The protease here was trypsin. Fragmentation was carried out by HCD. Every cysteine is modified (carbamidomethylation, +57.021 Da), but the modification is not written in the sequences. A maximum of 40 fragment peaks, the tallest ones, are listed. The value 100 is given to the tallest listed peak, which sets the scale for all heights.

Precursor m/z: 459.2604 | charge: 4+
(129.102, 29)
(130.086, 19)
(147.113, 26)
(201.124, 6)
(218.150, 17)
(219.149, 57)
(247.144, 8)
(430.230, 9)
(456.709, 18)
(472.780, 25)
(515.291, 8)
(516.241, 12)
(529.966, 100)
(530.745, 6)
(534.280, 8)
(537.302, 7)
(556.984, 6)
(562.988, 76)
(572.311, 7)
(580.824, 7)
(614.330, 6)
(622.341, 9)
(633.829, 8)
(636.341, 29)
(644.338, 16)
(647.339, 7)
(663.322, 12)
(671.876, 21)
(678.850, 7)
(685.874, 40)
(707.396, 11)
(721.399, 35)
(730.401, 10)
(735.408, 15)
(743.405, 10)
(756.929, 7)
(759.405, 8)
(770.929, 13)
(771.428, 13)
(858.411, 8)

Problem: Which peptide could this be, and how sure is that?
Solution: FVTRASVEERITQVAK
ID confidence: 99%
Lower-ranked matches: none close

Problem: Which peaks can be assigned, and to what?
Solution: {"529.966": "y14^3+", "562.988": "y15^3+", "219.149": "a2", "129.102": "y1-H2O", "636.341": "b11-NH3^2+", "147.113": "y1", "472.780": "y8^2+", "130.086": "y1-NH3", "218.150": "y2", "735.408": "y13-NH3^2+", "247.144": "b2", "759.405": "b13^2+", "537.302": "y9^2+", "201.124": "y2-NH3"}